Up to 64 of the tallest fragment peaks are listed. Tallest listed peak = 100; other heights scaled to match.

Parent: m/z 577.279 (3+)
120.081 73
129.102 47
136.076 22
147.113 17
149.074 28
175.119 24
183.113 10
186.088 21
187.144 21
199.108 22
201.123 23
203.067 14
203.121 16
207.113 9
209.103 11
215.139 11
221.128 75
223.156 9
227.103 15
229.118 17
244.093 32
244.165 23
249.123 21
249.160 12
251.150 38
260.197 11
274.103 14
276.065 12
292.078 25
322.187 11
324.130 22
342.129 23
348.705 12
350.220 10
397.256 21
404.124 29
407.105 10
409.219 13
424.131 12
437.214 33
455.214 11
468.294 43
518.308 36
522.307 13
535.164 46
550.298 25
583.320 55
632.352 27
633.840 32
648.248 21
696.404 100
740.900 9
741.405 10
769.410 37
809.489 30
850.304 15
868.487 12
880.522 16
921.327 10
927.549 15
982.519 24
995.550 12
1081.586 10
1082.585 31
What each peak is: 147.113 y1, 260.197 y2, 397.256 y3, 468.294 y4, 583.320 y5, 696.404 y6, 348.705 y6^2, 809.489 y7, 880.522 y8, 995.550 y9, 1082.585 y10, 292.078 b2, 407.105 b3, 535.164 b4, 648.248 b5, 850.304 b7, 129.102 y1-H2O, 274.103 internal SDA, 322.187 internal AHL, 324.130 internal DAH, 404.124 internal C(cam)DQ, 437.214 internal LDAH
Call: MC(cam)DQISDAILDAHLK
Conf.: 99%
Chemical formula: C72H120N20O25S2; Calculated monoisotopic mass: 1728.8175 Da; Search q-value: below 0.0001; Residues whose order the peaks leave open: M1-C2

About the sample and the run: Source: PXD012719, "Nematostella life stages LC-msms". Species sampled: Nematostella vectensis. The proteins were cleaved with trypsin. Acquisition details: instrument Q Exactive, fragmentation HCD.